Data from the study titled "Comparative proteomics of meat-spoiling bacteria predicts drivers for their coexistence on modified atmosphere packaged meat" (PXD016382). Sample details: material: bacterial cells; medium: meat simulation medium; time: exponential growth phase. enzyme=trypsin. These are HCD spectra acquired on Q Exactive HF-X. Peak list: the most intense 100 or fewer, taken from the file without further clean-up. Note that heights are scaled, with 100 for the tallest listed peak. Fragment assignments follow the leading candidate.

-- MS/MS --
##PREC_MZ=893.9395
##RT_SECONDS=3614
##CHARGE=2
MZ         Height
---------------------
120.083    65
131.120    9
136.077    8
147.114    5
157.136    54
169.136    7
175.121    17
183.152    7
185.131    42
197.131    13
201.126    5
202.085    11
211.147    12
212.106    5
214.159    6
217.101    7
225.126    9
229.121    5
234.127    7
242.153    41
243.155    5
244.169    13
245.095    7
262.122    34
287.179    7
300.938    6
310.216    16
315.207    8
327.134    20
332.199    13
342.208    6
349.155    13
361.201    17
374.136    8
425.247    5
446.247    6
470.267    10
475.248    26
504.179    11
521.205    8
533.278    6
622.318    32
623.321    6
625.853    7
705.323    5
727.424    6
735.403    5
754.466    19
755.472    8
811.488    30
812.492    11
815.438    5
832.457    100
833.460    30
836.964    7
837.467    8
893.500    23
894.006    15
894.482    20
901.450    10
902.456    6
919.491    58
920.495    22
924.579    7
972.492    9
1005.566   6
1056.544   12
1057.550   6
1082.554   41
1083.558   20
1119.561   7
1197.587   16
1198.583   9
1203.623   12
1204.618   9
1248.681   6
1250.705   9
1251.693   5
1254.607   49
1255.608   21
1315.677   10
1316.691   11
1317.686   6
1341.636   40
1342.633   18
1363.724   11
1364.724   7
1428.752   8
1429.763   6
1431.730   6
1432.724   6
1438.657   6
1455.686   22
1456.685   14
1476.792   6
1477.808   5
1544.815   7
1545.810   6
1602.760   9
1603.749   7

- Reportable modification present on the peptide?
  None.

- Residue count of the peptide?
  The peptide is 15 residues long.

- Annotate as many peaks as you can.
  120.083 (imm(F)), 136.077 (imm(Y)), 157.136 (a2), 175.121 (y1), 183.152 (internal PI-CO), 185.131 (b2), 202.085 (internal NS), 211.147 (internal PI), 234.127 (internal FN-CO), 262.122 (internal FN), 332.199 (b3), 349.155 (internal FNS), 361.201 (y2), 374.136 (internal NSGD), 446.247 (b4), 475.248 (y3), 533.278 (b5), 622.318 (y4), 623.321 (y4 iso1), 705.323 (b7), 735.403 (y5), 815.438 (y6-NH3), 832.457 (y6), 833.460 (y6 iso1), 919.491 (y7), 920.495 (y7 iso1), 1082.554 (y8), 1083.558 (y8 iso1), 1197.587 (y9), 1198.583 (y9 iso1), 1254.607 (y10), 1255.608 (y10 iso1), 1341.636 (y11), 1342.633 (y11 iso1), 1438.657 (y12-NH3), 1455.686 (y12), 1456.685 (y12 iso1), 1602.760 (y13), 1603.749 (y13 iso1)

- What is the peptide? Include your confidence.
  * AIFNSGDYSPIFNWR [firm]
Further peaks fit a co-eluting peptide: LQLDLFDDVNANIAPK, 2+, precursor 893.48. Ions: 147.114 (y1), 242.153 (b2), 244.169 (y2), 315.207 (y3), 470.267 (b4), 727.424 (y7), 1056.544 (y10), 1203.623 (y11), 1431.730 (y13), 1544.815 (y14)